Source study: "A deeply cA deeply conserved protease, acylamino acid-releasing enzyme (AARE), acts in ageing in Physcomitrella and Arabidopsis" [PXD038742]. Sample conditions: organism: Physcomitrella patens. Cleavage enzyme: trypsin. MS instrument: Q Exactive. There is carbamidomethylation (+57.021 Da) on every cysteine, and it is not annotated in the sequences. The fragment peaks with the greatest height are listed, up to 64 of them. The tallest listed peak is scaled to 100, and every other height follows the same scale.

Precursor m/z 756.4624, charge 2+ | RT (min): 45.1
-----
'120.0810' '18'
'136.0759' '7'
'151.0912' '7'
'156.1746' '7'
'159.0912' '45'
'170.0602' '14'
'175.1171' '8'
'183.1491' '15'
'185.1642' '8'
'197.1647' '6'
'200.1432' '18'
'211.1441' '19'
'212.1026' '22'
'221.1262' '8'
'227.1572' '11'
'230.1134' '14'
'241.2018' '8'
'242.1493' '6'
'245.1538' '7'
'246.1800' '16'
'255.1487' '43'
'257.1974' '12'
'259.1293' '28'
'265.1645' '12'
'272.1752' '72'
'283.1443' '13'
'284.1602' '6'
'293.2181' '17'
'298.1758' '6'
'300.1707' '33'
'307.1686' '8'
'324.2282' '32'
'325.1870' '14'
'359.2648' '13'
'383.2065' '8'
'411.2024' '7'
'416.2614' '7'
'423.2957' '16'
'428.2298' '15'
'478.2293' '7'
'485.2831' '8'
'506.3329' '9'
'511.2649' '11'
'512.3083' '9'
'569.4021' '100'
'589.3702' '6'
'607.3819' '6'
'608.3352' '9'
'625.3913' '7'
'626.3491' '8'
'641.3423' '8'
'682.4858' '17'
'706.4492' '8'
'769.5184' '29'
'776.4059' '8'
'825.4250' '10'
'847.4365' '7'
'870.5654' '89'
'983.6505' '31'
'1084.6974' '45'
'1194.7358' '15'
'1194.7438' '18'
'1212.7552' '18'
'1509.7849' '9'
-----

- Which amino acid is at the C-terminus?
  Lysine [K].

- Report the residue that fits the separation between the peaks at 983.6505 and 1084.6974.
  Spacing 101.0469 -> threonine (T), residue mass 101.0477.

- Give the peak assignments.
  246.1800: y2 +VK; 359.2648: y3 +L; 569.4021: y5 +PI; 682.4858: y6 +L; 769.5184: y7 +S; 870.5654: y8 +T; 983.6505: y9 +I; 1084.6974: y10 +T; 1212.7552: y11 +Q; 300.1707: b2 +WL; 428.2298: b3 +Q; 1194.7438: y11-18; 411.2024: b3-17; 511.2649: b4-18; 272.1752: a2; 183.1491: internal LP-28; 211.1441: internal LP; 212.1026: internal QT-18; 230.1134: internal QT; 242.1493: internal LQ; 298.1758: internal SLP; 324.2282: internal LPI; 423.2957: internal PILV; 159.0912: immonium W

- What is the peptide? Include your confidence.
  WLQTITSLPILVK (99%)

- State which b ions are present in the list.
  b2 and b3.